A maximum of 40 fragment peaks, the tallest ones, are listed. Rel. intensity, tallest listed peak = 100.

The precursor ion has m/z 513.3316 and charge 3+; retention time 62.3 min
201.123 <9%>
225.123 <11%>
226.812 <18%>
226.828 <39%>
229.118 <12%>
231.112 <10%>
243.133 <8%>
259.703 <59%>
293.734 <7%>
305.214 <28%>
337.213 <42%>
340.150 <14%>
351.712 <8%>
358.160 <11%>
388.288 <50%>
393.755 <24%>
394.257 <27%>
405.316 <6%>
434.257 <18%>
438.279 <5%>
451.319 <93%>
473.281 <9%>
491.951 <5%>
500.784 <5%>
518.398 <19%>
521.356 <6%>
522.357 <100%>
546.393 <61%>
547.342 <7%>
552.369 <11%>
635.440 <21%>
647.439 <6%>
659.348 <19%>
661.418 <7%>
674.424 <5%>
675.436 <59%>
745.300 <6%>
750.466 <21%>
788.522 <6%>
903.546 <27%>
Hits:
#1 K[+304.2071]IELDLAK[+304.2071], probability 0.95
PTMs: a TMTpro tag on K1 and a TMTpro tag on K8; Calculated mass: 1536.9736 Da; Matched intensity: 57%; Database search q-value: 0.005; Protein match: Small ribosomal subunit protein bS16 (rpsP, P62227); Measured neutral mass: 1536.973 Da
Peak labels:
522.357: y2
451.319: y1
546.393: b2
675.436: b3
305.214: cleaved tag
903.546: b5
750.466: y4
635.440: y3
518.398: a2
340.150: ELD-H2O internal
229.118: LD internal
358.160: ELD internal
225.123: IE-H2O internal
201.123: LD-CO internal
243.133: IE internal
405.316: a1
647.439: a3
788.522: b4

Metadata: Cleaved with trypsin. Data acquired on Orbitrap Fusion Lumos.